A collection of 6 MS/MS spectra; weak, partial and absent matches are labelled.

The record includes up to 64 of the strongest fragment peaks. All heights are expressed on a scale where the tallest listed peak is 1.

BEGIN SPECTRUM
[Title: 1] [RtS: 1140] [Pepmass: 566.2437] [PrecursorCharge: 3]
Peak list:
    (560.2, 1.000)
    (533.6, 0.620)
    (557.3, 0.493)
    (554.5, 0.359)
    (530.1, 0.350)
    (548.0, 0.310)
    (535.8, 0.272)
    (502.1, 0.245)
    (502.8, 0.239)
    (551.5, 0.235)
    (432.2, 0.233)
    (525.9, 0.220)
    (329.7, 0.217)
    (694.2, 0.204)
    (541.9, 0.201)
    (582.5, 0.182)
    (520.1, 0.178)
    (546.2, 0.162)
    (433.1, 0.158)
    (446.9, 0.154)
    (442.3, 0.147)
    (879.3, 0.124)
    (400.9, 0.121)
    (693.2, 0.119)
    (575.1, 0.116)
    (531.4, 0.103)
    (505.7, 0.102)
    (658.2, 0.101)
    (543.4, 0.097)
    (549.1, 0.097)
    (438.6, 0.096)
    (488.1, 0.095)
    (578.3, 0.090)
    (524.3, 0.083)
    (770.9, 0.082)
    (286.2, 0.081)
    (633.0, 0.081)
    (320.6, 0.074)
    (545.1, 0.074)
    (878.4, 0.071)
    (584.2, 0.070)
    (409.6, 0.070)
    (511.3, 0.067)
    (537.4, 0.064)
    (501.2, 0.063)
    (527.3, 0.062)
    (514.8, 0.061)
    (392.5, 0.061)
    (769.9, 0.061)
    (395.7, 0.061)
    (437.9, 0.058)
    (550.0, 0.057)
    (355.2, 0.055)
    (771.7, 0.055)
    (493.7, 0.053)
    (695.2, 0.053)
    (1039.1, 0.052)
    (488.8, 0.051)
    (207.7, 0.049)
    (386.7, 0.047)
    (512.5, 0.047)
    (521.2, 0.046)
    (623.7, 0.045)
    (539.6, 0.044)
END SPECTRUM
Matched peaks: 560.2 -> prec-H2O 3+ | 502.8 -> b6 2+ | 432.2 -> y3 | 329.7 -> b3 2+ | 520.1 -> y8 2+ | 442.3 -> b1 | 879.3 -> y7 | 693.2 -> y5 | 658.2 -> b3 | 438.6 -> b5 2+ | 286.2 -> b2 2+ | 409.6 -> b4 2+ | 511.3 -> y8-H2O 2+ | 493.7 -> b6-H2O 2+
Best match: [TMTpro]-HESC[Carbamidomethyl]GQ[Deamidated]C[Carbamidomethyl]TPC[Carbamidomethyl]R
Certainty: very likely
Other contenders: n/a
Elemental formula: C59[13C]7H106N20[15N]2O24S3 | Taxon: Homo sapiens | Measured neutral mass: 1695.709 Da

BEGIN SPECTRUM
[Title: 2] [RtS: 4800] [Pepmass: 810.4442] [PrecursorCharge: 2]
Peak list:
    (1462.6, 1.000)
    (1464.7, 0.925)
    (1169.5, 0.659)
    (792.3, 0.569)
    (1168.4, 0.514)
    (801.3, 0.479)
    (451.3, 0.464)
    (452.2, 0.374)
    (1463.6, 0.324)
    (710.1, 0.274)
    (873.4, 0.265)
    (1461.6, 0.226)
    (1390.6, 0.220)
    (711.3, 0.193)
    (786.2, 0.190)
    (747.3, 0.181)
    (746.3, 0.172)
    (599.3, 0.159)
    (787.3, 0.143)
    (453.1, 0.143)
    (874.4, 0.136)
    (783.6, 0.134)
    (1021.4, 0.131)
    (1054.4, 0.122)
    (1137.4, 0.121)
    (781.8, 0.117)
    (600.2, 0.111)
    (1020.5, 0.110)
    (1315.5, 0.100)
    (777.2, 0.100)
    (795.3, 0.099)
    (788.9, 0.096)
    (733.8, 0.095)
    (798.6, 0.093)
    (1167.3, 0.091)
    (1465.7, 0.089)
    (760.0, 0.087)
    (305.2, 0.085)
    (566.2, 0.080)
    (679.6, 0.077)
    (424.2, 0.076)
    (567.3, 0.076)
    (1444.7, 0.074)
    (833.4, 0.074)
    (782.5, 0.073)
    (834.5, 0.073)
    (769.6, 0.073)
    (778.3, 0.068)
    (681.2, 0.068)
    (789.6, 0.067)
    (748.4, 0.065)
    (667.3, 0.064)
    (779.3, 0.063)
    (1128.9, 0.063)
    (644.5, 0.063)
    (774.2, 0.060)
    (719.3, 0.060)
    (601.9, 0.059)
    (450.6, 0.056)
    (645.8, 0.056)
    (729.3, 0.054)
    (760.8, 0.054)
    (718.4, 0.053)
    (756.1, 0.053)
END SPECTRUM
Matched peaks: 1168.4 -> b7 | 801.3 -> prec-H2O 2+ | 451.3 -> y1 | 873.4 -> y5 | 786.2 -> y4 | 746.3 -> b3 | 599.3 -> b2 | 874.4 -> y5 isotope | 1020.5 -> y6 | 566.2 -> y2 | 424.2 -> a1 | 833.4 -> b4 | 729.3 -> y3 | 718.4 -> a3
Best match: [TMTpro]-FFFSGYDK[TMTpro] as its M+1 isotope
Certainty: near certain
Other contenders: n/a
Elemental formula: C67[13C]14H113N11[15N]4O19 | Taxon: Homo sapiens | Measured neutral mass: 1618.874 Da (M+1 peak)

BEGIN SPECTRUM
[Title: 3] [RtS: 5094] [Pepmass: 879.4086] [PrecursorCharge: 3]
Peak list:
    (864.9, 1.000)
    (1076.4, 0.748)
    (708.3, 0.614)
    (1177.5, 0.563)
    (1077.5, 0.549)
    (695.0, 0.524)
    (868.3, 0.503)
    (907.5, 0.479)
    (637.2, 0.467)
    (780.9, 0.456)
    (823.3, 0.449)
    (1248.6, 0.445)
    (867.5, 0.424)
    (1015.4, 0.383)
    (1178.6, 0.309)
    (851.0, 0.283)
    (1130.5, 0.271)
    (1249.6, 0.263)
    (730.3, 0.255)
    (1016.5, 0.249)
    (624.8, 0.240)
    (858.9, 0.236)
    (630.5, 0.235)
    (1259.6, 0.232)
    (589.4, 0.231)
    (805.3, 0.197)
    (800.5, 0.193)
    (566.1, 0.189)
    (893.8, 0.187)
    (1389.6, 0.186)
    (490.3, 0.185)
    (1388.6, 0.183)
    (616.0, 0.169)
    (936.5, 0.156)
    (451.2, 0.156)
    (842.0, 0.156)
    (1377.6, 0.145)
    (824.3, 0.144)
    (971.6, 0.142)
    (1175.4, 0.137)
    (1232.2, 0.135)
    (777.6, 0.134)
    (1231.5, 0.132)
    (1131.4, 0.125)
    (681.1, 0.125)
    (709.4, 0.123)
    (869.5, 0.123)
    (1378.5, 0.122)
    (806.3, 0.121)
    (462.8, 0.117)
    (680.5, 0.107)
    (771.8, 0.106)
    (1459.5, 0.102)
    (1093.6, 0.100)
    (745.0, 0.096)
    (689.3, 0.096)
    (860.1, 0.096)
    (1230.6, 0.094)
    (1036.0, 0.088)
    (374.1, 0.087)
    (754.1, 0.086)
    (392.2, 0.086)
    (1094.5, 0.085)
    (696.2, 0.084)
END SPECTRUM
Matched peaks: 708.3 -> b4 | 1177.5 -> y10 | 868.3 -> b5 | 907.5 -> b14 2+ | 637.2 -> b3 | 823.3 -> y6 | 1248.6 -> y11 | 1015.4 -> b6 | 1178.6 -> y10 isotope | 851.0 -> b13 2+ | 1130.5 -> b7 | 1249.6 -> y11 isotope | 730.3 -> b10 2+ | 1016.5 -> b6 isotope | 624.8 -> y11 2+ | 1259.6 -> b8 | 589.4 -> y10 2+ | 805.3 -> y6-H2O | 800.5 -> b12 2+ | 1389.6 -> b9 isotope | 490.3 -> b2 | 1388.6 -> b9 | 936.5 -> y7 | 451.2 -> y3 | 842.0 -> b13-H2O 2+ | 1377.6 -> y12 | 824.3 -> y6 isotope | 971.6 -> b15 2+ | 1131.4 -> b7 isotope | 709.4 -> b4 isotope | 869.5 -> b5 isotope | 1378.5 -> y12 isotope | 771.8 -> b11 2+ | 1459.5 -> b10 | 1093.6 -> b17 2+ | 689.3 -> y12 2+ | 1036.0 -> b16 2+ | 754.1 -> y13 2+ | 1094.5 -> y9
Best match: [TMTpro]-NAFAC[Carbamidomethyl]FDEEAT[Dehydrated]GTIQEDYLR
Certainty: likely
Other contenders: [TMTpro]-NAFAC[Carbamidomethyl]FDEEATGT[Dehydrated]IQEDYLR (long shot)
Measured neutral mass: 2635.204 Da

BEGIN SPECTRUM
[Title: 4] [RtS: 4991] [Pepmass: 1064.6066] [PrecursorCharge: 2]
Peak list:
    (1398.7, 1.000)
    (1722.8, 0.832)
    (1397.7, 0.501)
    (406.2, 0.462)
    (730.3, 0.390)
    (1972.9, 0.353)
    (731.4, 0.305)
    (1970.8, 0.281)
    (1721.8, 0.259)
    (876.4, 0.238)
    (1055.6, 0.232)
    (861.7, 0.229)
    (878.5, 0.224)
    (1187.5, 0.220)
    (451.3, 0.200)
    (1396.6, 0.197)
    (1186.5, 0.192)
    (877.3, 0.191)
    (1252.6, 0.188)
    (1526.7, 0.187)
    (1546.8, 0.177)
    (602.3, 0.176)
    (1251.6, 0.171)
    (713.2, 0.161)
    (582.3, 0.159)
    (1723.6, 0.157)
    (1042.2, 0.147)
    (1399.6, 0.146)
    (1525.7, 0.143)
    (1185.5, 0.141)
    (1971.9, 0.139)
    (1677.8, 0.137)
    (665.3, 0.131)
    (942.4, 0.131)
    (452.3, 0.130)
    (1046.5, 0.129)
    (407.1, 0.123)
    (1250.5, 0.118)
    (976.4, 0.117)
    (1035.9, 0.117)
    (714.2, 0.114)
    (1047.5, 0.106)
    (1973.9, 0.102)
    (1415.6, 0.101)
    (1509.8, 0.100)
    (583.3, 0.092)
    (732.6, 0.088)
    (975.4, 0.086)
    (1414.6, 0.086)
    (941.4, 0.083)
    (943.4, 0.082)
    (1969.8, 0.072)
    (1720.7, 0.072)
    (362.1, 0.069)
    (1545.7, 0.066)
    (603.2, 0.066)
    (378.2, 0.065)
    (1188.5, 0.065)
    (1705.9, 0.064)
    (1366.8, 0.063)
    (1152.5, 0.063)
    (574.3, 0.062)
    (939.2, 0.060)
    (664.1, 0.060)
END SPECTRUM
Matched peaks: 1397.7 -> y9 | 406.2 -> b1 | 730.3 -> b4 | 1721.8 -> y12 | 876.4 -> y4 | 861.7 -> y12 2+ | 451.3 -> y1 | 1396.6 -> b10-H2O | 602.3 -> b3 | 1251.6 -> b9 | 713.2 -> y3 or b4-NH3 | 582.3 -> y2 | 1525.7 -> y10 | 1185.5 -> y7 | 942.4 -> b6 | 407.1 -> b1 isotope | 975.4 -> y5 | 1414.6 -> b10 | 943.4 -> b6 isotope | 1545.7 -> b11 | 603.2 -> b3 isotope | 378.2 -> a1 | 1152.5 -> b8 | 574.3 -> a3
Best match: [TMTpro]-TPVQPN[Deamidated]PIVYMMK[TMTpro] as its M+1 isotope
Certainty: likely
Other contenders: [TMTpro]-TPVQ[Deamidated]PNPIVYMMK[TMTpro] as its M+1 isotope (long shot); [TMTpro]-TPVQPNPIVYMMK[TMTpro] as its M+2 isotope (long shot)
Taxon: Homo sapiens | Measured neutral mass: 2127.199 Da (M+1 peak)

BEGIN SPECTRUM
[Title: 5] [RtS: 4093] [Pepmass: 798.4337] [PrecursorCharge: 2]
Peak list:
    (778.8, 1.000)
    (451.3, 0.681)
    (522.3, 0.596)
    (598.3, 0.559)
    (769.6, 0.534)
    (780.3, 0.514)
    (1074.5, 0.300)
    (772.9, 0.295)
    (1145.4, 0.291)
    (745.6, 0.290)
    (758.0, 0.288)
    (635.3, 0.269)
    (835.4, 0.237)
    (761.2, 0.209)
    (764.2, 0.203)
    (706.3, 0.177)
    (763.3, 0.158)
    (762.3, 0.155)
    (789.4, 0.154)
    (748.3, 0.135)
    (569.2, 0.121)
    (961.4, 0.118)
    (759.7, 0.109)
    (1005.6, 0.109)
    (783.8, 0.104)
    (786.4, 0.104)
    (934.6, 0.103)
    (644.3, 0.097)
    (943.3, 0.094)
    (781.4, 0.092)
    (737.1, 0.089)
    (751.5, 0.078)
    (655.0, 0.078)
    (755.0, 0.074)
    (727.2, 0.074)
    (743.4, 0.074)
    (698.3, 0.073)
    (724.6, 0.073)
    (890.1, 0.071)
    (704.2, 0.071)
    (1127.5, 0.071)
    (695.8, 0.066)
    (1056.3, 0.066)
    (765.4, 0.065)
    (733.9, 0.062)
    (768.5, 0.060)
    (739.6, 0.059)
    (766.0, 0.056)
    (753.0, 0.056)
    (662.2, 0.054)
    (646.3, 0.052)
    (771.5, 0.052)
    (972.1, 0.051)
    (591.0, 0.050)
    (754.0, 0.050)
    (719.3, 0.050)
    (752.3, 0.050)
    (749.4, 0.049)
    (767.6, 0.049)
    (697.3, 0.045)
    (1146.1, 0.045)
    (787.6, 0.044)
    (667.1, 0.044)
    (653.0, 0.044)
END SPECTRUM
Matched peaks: 451.3 -> y1 | 522.3 -> y2 | 1074.5 -> b10 | 1145.4 -> b11 | 635.3 -> y3 | 835.4 -> y5 | 761.2 -> b7 | 706.3 -> y4 | 789.4 -> prec-H2O 2+ | 961.4 -> b9 | 1005.6 -> y7 | 934.6 -> y6 | 644.3 -> b6-H2O | 943.3 -> b9-H2O | 743.4 -> b7-H2O | 1127.5 -> b11-H2O | 1056.3 -> b10-H2O | 733.9 -> y11 2+ | 662.2 -> b6 | 591.0 -> b5
Best match: EQADFAVEALAK[TMTpro]
Certainty: near certain
Other contenders: n/a
Elemental formula: C65[13C]7H115N15[15N]2O23 | Measured neutral mass: 1594.853 Da

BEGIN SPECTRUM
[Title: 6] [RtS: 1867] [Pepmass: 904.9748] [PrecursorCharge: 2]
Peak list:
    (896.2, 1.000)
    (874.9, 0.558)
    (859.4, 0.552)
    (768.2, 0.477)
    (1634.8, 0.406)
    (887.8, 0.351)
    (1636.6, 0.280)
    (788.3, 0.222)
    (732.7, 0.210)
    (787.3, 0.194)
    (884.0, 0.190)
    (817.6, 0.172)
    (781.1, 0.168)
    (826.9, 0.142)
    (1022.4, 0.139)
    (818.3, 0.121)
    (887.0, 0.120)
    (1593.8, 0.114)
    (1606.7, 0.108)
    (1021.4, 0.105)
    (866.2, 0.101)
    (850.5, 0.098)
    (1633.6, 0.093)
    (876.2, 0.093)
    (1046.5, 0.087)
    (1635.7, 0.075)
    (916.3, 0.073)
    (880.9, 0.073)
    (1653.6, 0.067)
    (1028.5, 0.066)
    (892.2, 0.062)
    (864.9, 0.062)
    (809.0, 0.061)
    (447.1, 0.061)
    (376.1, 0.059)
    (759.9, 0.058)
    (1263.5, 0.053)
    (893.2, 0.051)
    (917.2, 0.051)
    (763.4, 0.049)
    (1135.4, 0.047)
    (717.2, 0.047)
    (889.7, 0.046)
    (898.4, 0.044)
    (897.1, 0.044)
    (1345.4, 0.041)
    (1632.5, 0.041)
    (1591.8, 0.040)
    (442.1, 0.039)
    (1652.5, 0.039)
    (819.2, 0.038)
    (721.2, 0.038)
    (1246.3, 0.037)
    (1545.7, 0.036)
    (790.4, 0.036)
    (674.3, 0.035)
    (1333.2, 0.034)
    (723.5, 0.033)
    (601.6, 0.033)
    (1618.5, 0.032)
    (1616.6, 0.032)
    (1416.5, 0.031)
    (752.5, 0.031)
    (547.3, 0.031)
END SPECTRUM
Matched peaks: 896.2 -> prec-NH3 2+ | 768.2 -> b11 2+ | 787.3 -> y7 | 817.6 -> b12 2+ | 1021.4 -> b6 | 1633.6 -> b12 | 916.3 -> y8 | 1028.5 -> y9-NH3 | 892.2 -> b5 | 447.1 -> b2 | 376.1 -> b1 | 917.2 -> y8 isotope | 763.4 -> b4 | 898.4 -> y8-H2O | 442.1 -> y4-NH3 | 674.3 -> y6 | 1616.6 -> b12-NH3
Best match: [TMTpro]-AAC[Carbamidomethyl]REEIQSNAVR as its M+1 isotope
Certainty: very likely
Other contenders: n/a
Elemental formula: C67[13C]7H127N23[15N]2O25S | Taxon: Homo sapiens | Measured neutral mass: 1807.935 Da (M+1 peak)

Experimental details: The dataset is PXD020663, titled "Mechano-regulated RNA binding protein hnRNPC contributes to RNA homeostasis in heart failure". The sample was prepared from Homo sapiens. Enzymatic digestion was performed using trypsin. The instrument in this experiment was Orbitrap Fusion Lumos; ions were fragmented by CID. Fragments were measured at unit resolution, so match them within 0.5 m/z.